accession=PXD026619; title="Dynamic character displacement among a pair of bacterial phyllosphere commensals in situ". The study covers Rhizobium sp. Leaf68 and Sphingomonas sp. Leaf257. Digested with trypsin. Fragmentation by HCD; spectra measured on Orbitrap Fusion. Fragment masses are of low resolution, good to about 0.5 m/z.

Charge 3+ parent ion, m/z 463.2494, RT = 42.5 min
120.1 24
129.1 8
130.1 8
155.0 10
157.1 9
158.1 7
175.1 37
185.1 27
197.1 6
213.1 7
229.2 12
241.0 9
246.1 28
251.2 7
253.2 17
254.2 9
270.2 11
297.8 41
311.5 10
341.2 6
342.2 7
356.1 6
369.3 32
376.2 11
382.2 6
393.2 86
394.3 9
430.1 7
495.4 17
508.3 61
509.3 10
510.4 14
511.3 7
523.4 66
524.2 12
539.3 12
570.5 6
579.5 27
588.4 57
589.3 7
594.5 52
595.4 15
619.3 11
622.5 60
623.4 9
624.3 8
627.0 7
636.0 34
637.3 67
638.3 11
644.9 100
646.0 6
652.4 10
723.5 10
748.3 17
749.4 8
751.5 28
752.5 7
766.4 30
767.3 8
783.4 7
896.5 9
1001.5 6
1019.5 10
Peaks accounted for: y1 at 175.1 | y2 at 246.1 | y3 at 393.2 | y3++ at 197.1 | y4 at 508.3 | y5 at 637.3 | y6 at 766.4 | y9 at 1019.5 | y9++ at 510.4 | y10++ at 588.4 | y11++ at 644.9 | b2 at 213.1 | b3 at 369.3 | b5 at 523.4 | b6 at 622.5 | b7 at 751.5 | y1-H2O at 157.1 | y2-NH3 at 229.2 | y5-H2O at 619.3 | y6-H2O at 748.3 | y9-H2O at 1001.5 | y10-H2O++ at 579.5 | y11-H2O++ at 636.0 | a3 at 341.2 | a5 at 495.4 | a2 or b3++ at 185.1 | b7++ or y3-NH3 at 376.2 | imm(F) at 120.1 | y3 isotope at 394.3 | y4 isotope at 509.3 | b5 isotope at 524.2 | b6 isotope at 623.4 | y5 isotope at 638.3 | y6-H2O isotope at 749.4 | b7 isotope at 752.5 | y6 isotope at 767.3
Call: VLRPGVEEDFAR
Confidence: almost certain, 99%
Could also be: none close
Molecular formula: C61H98N18O19; Calculated monoisotopic mass: 1386.7256 Da; Mass error: +0.6 ppm; Observed mass: 1386.726 Da; Order not fixed by the main ion series: P4-G5